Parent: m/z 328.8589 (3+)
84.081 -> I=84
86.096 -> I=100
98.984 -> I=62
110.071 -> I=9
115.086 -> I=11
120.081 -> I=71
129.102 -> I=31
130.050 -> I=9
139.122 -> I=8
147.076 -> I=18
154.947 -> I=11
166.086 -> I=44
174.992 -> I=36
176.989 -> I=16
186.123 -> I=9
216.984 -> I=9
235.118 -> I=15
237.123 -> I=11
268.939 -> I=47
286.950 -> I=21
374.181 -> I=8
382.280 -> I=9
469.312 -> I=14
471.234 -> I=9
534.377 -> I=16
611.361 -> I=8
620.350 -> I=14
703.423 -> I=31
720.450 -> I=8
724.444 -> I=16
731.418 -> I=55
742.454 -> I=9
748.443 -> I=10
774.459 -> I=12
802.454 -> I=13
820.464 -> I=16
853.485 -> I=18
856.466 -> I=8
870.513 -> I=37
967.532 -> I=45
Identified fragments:
mz,ion
166.086,y1+
237.123,y2+
374.181,y3+
471.234,y4+
856.466,y8+
186.123,b2+
748.443,b7+
731.418,b7-NH3+
802.454,b8-NH3+
720.450,a7+
84.081,immonium K-NH3
86.096,immonium L/I
110.071,immonium H
120.081,immonium F
Best match: KGKLSPHAF
Est. probability: 0.99
Other candidates: none
Theoretical neutral mass: 983.5553 Da | Matched intensity: 45% | Bond coverage: 6 of 8 | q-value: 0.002 | Protein: Trans-Golgi network integral membrane protein 2 (TGOLN2, O43493) | Residues: 286-294 | Taxon: Homo sapiens | Observed mass: 983.555 Da

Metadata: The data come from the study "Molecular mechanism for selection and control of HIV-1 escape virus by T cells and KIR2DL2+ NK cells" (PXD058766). Species listed for the study: Homo sapiens and Human immunodeficiency virus 1. The sample: strain: CD4.221-C*12:02; material: B lymphoblastoid cells; treatment: HIV-1 NL4-3 infection; genotype: virus wild type; time: 3 days post infection; extract: HLA class I peptides (W6/32 immunoprecipitation); fraction: even fraction pool. No protease step here; the peptides were measured undigested. MS instrument: Q Exactive HF.